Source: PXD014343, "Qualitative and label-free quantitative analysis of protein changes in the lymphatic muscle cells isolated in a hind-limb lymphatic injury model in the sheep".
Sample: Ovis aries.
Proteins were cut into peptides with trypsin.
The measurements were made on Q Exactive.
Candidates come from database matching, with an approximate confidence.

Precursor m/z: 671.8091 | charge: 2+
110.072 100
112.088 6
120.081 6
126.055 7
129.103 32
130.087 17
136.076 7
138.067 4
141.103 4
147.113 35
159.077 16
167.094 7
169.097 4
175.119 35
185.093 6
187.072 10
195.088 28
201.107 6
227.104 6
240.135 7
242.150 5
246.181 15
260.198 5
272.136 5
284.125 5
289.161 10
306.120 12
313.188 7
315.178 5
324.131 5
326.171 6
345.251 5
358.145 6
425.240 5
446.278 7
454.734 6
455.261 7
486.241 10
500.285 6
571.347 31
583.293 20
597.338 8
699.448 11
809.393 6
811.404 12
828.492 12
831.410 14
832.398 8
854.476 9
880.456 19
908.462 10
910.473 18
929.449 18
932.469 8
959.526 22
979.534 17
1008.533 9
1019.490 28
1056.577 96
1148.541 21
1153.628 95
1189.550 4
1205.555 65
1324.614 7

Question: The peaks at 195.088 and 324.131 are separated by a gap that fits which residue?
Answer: Taking the difference yields 129.043, in agreement with glutamate (E), residue mass 129.043.

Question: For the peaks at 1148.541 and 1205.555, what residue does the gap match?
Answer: gap=57.014; residue=glycine (G); residue mass=57.021

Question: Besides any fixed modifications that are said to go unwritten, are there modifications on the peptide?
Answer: No, nothing to report.

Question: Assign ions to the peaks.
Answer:
- 175.119: y1 +R
- 289.161: y2 +N
- 831.410: y6
- 932.469: y7 +T
- 1019.490: y8 +S
- 1148.541: y9 +E
- 1205.555: y10 +G
- 195.088: b2 +HG
- 324.131: b3 +E
- 272.136: y2-NH3
- 306.120: b3-H2O
- 167.094: a2
- 110.072: H immonium
- 112.088: R-NH3 immonium

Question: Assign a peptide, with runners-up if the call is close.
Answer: HGESTWNLENR (prob. 0.99)
Apparently also in the isolation window: DAPPMEKPEVVK [z=2] - y1 147.113, b2 187.072, y2 246.181, b3 284.125, y3 345.251, y5 571.347, y8 959.526, y9 1056.577, y10 1153.628